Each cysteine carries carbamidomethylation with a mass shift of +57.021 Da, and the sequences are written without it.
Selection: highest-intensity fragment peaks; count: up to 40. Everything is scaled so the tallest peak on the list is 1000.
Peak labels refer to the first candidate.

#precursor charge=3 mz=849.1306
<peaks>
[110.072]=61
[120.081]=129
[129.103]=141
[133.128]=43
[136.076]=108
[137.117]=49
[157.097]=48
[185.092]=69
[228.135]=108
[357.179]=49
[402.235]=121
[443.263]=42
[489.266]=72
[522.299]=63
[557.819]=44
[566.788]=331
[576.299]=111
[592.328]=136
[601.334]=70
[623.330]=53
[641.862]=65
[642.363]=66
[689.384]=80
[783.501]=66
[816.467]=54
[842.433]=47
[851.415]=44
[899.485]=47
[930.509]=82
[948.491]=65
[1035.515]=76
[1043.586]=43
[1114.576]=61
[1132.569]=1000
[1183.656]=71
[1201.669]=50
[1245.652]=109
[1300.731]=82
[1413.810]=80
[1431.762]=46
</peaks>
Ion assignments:
  402.235 y4
  489.266 y5
  576.299 y6
  689.384 y7
  948.491 y9
  1035.515 y10
  1132.569 y11
  566.788 y11++
  1245.652 y12
  623.330 y12++
  1431.762 y14
  443.263 b4
  816.467 b7
  930.509 b8
  1043.586 b9
  522.299 b9++
  557.819 b10++
  1201.669 b11
  601.334 b11++
  1300.731 b12
  1413.810 b13
  129.103 y1-H2O
  1183.656 b11-H2O
  592.328 b11-H2O++
  641.862 b12-H2O++
  157.097 PS-CO internal
  185.092 PS internal
  228.135 LN internal
  136.076 immonium Y
  642.363 b12-H2O++ 13C
Possible sequences:
* LSKNPYLNLASVLPSVCLSSPASK: 99%
Formula: C113H189N29O35S; Calculated mass: 2544.3622 Da; Taxon: Homo sapiens; Precursor neutral mass: 2544.370 Da

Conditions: The sample material stems from Homo sapiens. The protease here was trypsin. Which fragmentation method? HCD.